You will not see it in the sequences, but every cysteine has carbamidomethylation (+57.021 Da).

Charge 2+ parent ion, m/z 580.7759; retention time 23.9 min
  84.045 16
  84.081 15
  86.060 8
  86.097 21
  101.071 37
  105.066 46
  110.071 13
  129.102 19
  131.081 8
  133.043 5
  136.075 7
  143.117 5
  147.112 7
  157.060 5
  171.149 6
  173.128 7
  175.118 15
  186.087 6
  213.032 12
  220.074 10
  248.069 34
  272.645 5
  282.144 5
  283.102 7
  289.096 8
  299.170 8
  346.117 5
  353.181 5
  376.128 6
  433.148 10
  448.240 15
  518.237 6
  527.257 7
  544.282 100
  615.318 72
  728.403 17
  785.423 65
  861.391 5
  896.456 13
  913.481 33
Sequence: SCQGLAPSQGR (prob. 99%)
PTMs: only the fixed ones | Chemical formula: C45H77N17O17S | Monoisotopic mass: 1159.5404 Da | Precursor mass error: -2.7 ppm | Share of listed intensity explained: 73% | Bond coverage: 6 of 10
Explained peaks: {"imm. Q-17": 84.05, "imm. L/I": 86.10, "imm. Q": 101.07, "imm. C(cam)": 133.04, "y1": 175.12, "int(QG)": 186.09, "a2": 220.07, "b2": 248.07, "y5(2+)": 272.65, "int(CQ)": 289.10, "int(QGL)": 299.17, "int(CQG)": 346.12, "b3": 376.13, "b4": 433.15, "y9-18(2+)": 448.24, "y5-17": 527.26, "y5": 544.28, "y6": 615.32, "y7": 728.40, "y8": 785.42, "y9-17": 896.46, "y9": 913.48}

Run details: The sample comes from Homo sapiens. Recorded for this sample: material: lung tissue; clinical group: lung adenocarcinoma tumor; method: nanoLC-MS/MS, Q Exactive Plus, data-dependent, label-free. Fragmentation: HCD.